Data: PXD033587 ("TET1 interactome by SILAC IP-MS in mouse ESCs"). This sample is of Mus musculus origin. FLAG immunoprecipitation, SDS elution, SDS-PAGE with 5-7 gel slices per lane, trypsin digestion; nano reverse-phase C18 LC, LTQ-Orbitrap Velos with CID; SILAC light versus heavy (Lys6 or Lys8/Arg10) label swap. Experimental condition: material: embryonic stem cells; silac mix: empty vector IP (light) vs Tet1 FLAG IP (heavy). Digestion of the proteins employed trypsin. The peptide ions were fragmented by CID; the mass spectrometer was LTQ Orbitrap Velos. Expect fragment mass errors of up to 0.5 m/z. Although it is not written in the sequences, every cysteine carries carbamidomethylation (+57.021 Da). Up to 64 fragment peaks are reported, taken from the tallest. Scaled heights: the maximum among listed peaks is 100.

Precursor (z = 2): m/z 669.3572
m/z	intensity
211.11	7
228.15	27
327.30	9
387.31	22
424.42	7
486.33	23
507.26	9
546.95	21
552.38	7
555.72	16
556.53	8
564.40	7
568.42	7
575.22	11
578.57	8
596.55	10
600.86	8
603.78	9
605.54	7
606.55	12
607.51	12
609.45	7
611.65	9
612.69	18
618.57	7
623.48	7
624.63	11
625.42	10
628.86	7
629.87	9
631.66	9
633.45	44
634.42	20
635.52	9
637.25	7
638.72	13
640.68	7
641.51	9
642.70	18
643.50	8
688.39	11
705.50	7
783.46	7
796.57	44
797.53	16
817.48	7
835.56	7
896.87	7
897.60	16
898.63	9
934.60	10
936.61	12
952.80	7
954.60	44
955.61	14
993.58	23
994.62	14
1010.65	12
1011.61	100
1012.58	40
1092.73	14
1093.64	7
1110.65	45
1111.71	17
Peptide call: LNVGGTYFVTTR[+10.0083] (99%)
Mods: a heavy SILAC label on R12 | Elemental formula: C54[13C]6H94N12[15N]4O18 | Calculated monoisotopic mass: 1336.7015 Da | Intensity explained: 61% | Cleavages seen: 8 of 11 | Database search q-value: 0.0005 | From protein: Potassium channel tetramerisation domain containing 2 (Kctd2, A2A9V9) | Position in protein: 76-87 | Order not shown by the fragments: L1-N2, T10-R12
What each peak is:
211.11: b2-NH3
228.15: b2
327.30: b3
387.31: y3
424.42: b5-NH3
486.33: y4
633.45: y5
634.42: y5 isotope
688.39: b7-NH3
705.50: b7
796.57: y6
797.53: y6 isotope
835.56: b8-NH3
897.60: y7
898.63: y7 isotope
934.60: b9-NH3
936.61: y8-H2O
954.60: y8
955.61: y8 isotope
993.58: y9-H2O
994.62: y9-H2O isotope
1011.61: y9
1012.58: y9 isotope
1110.65: y10
1111.71: y10 isotope